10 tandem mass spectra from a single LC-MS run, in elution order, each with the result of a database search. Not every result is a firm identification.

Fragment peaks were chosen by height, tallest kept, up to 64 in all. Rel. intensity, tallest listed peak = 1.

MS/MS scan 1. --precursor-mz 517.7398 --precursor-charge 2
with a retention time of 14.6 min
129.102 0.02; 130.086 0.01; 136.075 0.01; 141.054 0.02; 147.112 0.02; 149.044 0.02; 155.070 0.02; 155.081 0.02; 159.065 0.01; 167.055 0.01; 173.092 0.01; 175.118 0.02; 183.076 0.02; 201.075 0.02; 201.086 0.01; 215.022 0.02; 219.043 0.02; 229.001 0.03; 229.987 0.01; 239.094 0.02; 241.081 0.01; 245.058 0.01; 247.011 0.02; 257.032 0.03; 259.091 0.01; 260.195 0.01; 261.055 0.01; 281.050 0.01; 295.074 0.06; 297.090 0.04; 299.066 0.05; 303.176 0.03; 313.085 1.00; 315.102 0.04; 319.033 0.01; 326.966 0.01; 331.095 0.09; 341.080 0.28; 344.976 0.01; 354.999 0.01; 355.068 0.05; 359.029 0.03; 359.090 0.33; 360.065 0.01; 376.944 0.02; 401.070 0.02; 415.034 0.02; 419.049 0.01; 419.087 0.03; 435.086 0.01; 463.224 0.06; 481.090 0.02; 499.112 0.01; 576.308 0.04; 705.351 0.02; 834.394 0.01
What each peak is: y1+ 175.12, y4+ 463.22, y5+ 576.31, y6+ 705.35, y7+ 834.39, b2+ 201.09, b2-H2O+ 183.08, a2+ 173.09
Suggested sequence: EAEEISSNR, fairly confident
Monoisotopic mass: 1033.4676 Da
Matched intensity: 7%
Order not shown by the fragments: E1-A2, S6-N8

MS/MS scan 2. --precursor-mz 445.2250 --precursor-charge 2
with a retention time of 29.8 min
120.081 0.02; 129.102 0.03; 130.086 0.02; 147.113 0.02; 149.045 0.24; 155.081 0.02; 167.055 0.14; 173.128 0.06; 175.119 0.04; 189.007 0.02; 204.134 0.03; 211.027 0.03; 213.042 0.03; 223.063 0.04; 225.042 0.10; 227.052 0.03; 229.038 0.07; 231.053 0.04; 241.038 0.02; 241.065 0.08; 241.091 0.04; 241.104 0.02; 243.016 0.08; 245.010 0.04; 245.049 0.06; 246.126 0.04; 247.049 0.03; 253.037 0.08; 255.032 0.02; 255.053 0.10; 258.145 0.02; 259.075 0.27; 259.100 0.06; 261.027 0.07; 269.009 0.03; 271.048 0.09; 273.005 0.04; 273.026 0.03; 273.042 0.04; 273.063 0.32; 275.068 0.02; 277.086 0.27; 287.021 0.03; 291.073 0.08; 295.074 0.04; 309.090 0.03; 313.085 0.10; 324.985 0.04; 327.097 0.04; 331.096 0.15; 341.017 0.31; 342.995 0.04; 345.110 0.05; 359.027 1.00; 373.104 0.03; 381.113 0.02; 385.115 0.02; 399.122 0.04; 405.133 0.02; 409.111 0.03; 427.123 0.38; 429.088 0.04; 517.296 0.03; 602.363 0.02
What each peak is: y1+ 147.11, y2+ 204.13, y1-H2O+ 129.10, y1-NH3+ 130.09, a2+ 246.13
Suggested sequence: C(+57.02)LESPVGK, fairly confident
Monoisotopic mass: 888.4375 Da
Matched intensity: 3%
Order not shown by the fragments: C1-V6

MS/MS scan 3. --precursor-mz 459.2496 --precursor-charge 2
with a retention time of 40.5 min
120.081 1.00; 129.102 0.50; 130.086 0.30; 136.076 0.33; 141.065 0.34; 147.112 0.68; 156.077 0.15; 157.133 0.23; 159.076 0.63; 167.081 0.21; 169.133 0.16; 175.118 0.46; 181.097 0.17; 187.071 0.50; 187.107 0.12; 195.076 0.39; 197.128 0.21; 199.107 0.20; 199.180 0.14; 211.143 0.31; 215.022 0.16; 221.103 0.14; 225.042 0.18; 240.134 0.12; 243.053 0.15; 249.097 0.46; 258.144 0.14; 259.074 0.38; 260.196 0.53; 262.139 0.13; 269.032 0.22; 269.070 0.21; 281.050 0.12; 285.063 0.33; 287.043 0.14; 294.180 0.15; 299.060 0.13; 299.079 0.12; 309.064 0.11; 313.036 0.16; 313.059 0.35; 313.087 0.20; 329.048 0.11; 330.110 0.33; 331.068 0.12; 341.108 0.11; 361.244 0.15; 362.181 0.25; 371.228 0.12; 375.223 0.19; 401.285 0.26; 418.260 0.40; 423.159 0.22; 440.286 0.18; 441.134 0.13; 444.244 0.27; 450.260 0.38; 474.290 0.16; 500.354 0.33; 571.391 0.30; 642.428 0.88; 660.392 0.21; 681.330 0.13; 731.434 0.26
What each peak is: y1+ 147.11, y2+ 260.20, y3+ 375.22, y4+ 474.29, y6+ 660.39, y7+ 731.43, b2+ 187.07, y1-H2O+ 129.10, y1-NH3+ 130.09, a2+ 159.08, ASV-H2O internal 240.13, ASV internal 258.14
Suggested sequence: GEASVVDLK, confident
Monoisotopic mass: 916.4866 Da
Matched intensity: 25%
Order not shown by the fragments: G1-E2, S4-V5
Probably co-isolated: QM(+15.99)AAVLLR, charge 2, m/z 459.26; its peaks: y1+ 175.12, y3+ 401.29, y4+ 500.35, y5+ 571.39, y6+ 642.43

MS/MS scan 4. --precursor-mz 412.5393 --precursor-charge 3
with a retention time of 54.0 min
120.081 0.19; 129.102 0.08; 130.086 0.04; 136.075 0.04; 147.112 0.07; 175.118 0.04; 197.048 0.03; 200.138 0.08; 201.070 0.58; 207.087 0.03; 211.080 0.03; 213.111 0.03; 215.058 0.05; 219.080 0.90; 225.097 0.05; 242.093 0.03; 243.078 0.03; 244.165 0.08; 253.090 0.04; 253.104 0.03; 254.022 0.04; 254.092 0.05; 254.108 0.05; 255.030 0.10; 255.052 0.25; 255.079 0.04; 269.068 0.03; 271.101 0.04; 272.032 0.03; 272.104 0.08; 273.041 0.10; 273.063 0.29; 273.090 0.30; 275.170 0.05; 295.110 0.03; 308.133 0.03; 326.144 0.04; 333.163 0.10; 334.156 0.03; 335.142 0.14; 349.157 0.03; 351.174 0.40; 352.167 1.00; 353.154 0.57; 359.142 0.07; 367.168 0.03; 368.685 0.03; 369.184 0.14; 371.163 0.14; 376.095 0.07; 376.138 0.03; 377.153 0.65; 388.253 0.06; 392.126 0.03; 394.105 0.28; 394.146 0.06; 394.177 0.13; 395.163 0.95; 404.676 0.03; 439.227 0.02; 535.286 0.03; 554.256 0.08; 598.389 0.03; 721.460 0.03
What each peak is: y1+ 147.11, y3+ 275.17, y4+ 388.25, y5+ 535.29, b2+ 225.10, b3+ 326.14, b4+ 439.23, b5+ 554.26, y1-H2O+ 129.10, y1-NH3+ 130.09, y2-H2O+ 200.14, b2-H2O+ 207.09, b3-H2O+ 308.13, immonium F 120.08
Suggested sequence: HSTLDFM(+15.99)LGAK, fairly confident
Monoisotopic mass: 1234.6016 Da
Matched intensity: 9%
Order not shown by the fragments: H1-S2, G9-A10

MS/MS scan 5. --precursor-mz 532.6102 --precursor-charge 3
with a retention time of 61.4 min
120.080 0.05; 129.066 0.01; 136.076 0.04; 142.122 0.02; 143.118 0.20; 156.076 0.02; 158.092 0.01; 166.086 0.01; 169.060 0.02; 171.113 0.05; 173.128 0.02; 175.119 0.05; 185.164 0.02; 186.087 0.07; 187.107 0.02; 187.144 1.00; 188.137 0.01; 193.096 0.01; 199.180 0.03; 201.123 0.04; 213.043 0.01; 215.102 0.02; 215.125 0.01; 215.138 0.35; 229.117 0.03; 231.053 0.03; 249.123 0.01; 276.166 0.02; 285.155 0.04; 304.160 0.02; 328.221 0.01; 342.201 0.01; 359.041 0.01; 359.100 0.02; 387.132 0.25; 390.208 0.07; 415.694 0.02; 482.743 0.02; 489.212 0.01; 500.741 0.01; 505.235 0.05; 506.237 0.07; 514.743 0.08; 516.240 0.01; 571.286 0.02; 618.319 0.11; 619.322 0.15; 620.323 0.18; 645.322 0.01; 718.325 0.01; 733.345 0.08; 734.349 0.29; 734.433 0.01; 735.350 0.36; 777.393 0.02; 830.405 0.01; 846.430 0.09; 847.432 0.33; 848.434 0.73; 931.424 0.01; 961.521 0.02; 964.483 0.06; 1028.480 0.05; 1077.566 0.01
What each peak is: y1+ 175.12, y2+ 304.16, y6++ 415.69, y7+ 931.42, y8+ 1028.48, y8++ 514.74, y9++ 571.29, b2+ 171.11, y1-NH3+ 158.09, y4-CH4SO+ 516.24, y8-CH4SO+ 964.48, y8-CH4SO++ 482.74, y9-CH4SO+ 1077.57, a2+ 143.12
Suggested sequence: GIGQVLPTHLM(+15.99)EER, fairly confident
Monoisotopic mass: 1594.8137 Da
Matched intensity: 11%
Order not shown by the fragments: G1-I2, G3-V5, H9-E12

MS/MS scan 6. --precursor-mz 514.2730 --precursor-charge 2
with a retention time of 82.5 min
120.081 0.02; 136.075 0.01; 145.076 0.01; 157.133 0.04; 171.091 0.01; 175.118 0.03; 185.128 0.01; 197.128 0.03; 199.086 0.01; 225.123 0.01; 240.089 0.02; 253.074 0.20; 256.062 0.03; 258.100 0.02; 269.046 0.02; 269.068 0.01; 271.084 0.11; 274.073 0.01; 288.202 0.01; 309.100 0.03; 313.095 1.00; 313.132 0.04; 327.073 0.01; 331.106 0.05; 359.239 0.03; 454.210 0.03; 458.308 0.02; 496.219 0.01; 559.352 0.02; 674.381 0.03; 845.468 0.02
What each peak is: y1+ 175.12, y2+ 288.20, y3+ 359.24, y4+ 458.31, y5+ 559.35, y6+ 674.38, b2+ 225.12, a2+ 197.13
Suggested sequence: (-17.03)-QLEDTVALR, fairly confident
Monoisotopic mass: 1026.5346 Da
Matched intensity: 9%
Order not shown by the fragments: Q1-L2

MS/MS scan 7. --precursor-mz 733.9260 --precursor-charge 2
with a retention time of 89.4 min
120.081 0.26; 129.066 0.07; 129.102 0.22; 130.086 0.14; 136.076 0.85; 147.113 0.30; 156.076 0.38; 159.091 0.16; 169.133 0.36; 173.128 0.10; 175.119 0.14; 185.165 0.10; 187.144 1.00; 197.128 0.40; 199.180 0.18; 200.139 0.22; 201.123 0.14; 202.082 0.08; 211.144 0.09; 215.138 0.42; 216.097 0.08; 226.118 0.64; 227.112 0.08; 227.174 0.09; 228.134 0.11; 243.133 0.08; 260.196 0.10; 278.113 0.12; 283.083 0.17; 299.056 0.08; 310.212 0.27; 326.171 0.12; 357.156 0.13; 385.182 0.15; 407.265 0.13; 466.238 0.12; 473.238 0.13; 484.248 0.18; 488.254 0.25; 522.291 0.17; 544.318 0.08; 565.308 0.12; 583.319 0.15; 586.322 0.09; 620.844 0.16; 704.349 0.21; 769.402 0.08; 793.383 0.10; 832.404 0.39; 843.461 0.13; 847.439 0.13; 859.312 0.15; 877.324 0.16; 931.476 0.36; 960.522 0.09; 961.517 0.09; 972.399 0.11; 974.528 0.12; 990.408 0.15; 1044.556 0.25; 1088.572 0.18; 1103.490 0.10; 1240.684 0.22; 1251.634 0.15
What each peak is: y1+ 175.12, y6+ 544.32, y7+ 704.35, y8+ 832.40, y9+ 931.48, y9++ 466.24, y10+ 1044.56, y12+ 1240.68, y12++ 620.84, b2+ 227.17, a2+ 199.18
Suggested sequence: LLPVLVQC(+57.02)GGAALR, confident
Monoisotopic mass: 1465.8439 Da
Matched intensity: 17%
Order not shown by the fragments: P3-V4, G9-L13
Probably co-isolated: TLYNNQPIDFLK, charge 2, m/z 733.39; its peaks: y1+ 147.11, b2+ 215.14, y2+ 260.20, y3+ 407.27, y4+ 522.29, y8+ 974.53, y9+ 1088.57, y10+ 1251.63

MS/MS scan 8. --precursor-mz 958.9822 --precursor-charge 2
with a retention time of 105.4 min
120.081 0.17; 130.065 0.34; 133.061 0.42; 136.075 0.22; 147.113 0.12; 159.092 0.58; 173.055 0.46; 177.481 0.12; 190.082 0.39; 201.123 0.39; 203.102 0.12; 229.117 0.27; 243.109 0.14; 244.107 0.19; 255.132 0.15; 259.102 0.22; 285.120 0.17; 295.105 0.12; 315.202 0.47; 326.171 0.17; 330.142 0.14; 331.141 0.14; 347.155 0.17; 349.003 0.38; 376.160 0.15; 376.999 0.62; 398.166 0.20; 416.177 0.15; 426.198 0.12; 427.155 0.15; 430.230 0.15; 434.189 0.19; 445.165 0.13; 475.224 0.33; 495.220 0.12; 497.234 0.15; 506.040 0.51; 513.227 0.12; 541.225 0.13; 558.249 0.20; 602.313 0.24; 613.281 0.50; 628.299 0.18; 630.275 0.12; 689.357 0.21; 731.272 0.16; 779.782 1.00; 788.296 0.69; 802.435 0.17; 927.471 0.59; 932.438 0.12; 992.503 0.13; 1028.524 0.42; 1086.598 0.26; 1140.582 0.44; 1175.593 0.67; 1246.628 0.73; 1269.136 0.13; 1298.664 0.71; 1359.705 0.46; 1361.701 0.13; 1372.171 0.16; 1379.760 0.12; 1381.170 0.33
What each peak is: y1+ 147.11, y3+ 315.20, y4+ 430.23, y6+ 602.31, y9+ 927.47, y10+ 1028.52, y11+ 1175.59, y12+ 1246.63, y13+ 1359.71, b2+ 229.12, b6+ 558.25, b6-NH3+ 541.23, a2+ 201.12, NGA internal 243.11, SNG internal 259.10, PLD internal 326.17, SNGA internal 330.14, PLDTAD internal 613.28, immonium F 120.08
Suggested sequence: DISNGALAFTPLDTADPAK, confident
Monoisotopic mass: 1915.9527 Da
Matched intensity: 34%
Order not shown by the fragments: D1-I2, S3-A6, P11-D13, T14-A15, P17-A18

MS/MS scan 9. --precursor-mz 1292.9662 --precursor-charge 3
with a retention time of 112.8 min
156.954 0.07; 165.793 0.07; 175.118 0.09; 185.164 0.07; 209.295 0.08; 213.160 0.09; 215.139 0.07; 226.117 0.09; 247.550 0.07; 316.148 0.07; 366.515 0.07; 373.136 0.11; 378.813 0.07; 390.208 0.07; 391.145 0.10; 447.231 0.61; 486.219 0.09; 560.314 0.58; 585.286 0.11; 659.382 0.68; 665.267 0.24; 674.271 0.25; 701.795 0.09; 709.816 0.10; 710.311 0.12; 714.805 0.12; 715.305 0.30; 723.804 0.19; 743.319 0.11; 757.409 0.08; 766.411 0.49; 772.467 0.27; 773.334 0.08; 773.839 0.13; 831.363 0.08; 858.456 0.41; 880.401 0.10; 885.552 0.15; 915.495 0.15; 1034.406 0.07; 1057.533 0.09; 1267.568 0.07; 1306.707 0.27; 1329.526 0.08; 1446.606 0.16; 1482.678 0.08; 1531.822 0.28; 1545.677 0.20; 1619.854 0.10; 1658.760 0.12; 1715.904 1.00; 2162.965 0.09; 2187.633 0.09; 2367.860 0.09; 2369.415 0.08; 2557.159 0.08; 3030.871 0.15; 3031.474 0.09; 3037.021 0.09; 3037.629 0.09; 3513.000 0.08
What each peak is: y1+ 175.12, y3+ 390.21, y4+ 447.23, y5+ 560.31, y6+ 659.38, y7+ 772.47, y8+ 885.55, y12+ 1306.71, y14+ 1531.82, y14++ 766.41, y16+ 1715.90, y16++ 858.46, b6+ 743.32, b9+ 1034.41, b12++ 674.27, b13+ 1446.61, b13++ 723.80, b14+ 1545.68, b14++ 773.33, b15+ 1658.76, b16++ 880.40, y14-H2O++ 757.41, b12-H2O+ 1329.53, b12-H2O++ 665.27, b13-H2O++ 714.81, VI-CO internal 185.16, VI internal 213.16, IT internal 215.14, PQ internal 226.12, DTV internal 316.15, TSSD internal 391.15, b14++ isotope 773.84
Suggested sequence: VMDM(+15.99)LHSM(+15.99)GPDTVVITSSDLPSPQGSNYLIVLGSQR, tentative; or VM(+15.99)DMLHSM(+15.99)GPDTVVITSSDLPSPQGSNYLIVLGSQR, doubtful
Too few site-determining ions to place the modification firmly.

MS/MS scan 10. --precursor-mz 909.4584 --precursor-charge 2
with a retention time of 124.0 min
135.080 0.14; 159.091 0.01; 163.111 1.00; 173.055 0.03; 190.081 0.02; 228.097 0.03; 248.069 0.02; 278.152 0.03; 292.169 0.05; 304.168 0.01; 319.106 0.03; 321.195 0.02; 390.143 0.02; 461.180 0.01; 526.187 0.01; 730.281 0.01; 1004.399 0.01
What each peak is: b5+ 526.19
Suggested sequence: (-17.03)-QNDGQFTVIQLVGM(+15.99)LR, tentative

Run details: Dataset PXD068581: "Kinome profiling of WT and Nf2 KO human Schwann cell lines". The sample is from Homo sapiens. Cell lysates (1 mg protein) enriched on multiplexed kinase inhibitor beads (MIB), eluted, reduced, alkylated, trypsin digested, desalted; nanoLC C18 120-min gradient, Orbitrap data-dependent HCD MS/MS. For digestion, trypsin was used. The fragmentation method was HCD, and the measurements were made on Q Exactive HF.